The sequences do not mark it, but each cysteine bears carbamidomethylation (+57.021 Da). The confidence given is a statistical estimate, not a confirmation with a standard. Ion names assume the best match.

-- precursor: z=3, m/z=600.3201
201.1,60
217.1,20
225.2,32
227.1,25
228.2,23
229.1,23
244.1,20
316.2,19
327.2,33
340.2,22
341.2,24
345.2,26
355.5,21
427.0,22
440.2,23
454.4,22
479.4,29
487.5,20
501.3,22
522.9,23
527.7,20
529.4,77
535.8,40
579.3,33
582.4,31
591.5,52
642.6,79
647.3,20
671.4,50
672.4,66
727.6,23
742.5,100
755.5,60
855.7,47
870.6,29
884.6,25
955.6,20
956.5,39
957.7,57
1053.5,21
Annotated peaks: [(529.4, "y4"), (522.9, "y10²⁺"), (579.3, "y11²⁺"), (672.4, "y12²⁺"), (642.6, "b5"), (755.5, "b6"), (201.1, "a2"), (727.6, "y13-H2O²⁺ or a6")]
Putative IDs:
1. DIVQWLNASSGVKPER (probable, 90%)
Elemental formula: C79H127N23O25; Theoretical neutral mass: 1797.9373 Da; Intensity explained: 30%; Organism: Mus musculus; Residues whose order the peaks leave open: D1-Q4, N7-V12, K13-R16

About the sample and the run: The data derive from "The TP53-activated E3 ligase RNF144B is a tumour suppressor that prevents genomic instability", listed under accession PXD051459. Material from Mus musculus was analysed. Conditions of this sample: material: oncogene-expressing (E1A, HRas G12V) mouse embryonic fibroblasts; genotype: Rnf144b knockdown (shRNA); medium: DMEM with 10% FBS. Digestion was done with trypsin. Precursors were fragmented using HCD; instrument: Orbitrap Eclipse. Fragment masses are of low resolution, good to about 0.5 m/z.